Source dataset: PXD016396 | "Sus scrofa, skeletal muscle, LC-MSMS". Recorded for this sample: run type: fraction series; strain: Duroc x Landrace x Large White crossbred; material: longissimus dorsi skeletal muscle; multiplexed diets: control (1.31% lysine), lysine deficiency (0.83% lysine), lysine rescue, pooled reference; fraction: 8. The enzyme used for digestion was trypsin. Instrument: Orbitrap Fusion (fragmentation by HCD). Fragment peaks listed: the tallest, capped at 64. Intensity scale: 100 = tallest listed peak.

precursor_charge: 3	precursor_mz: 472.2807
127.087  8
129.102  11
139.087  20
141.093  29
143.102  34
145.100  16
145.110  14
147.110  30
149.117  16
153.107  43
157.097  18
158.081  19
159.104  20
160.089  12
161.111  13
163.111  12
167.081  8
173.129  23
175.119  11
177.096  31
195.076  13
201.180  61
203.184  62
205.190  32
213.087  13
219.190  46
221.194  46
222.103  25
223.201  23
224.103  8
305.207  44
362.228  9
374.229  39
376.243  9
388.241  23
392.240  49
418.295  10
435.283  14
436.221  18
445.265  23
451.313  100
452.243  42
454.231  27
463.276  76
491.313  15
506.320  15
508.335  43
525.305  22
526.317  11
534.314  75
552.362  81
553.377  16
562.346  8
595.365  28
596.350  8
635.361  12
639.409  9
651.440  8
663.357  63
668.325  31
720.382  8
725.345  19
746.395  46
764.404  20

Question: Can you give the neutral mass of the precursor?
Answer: 1413.820 Da, found by subtracting 1.00728 from the m/z and multiplying the difference by 3.

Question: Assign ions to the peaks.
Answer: y1 (451.313), y2 (552.362), b1 (392.240), b2 (463.276), b3 (534.314), b4 (663.357), b5 (764.404), b2-18 (445.265), b5-18 (746.395), a2 (435.283), a3 (506.320), a4 (635.361), whole tag (305.207)

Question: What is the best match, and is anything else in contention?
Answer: (itraq8)-SAAETVTK(itraq8)
Conf.: 0.99

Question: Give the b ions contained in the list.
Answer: b1, b2, b3, b4 and b5.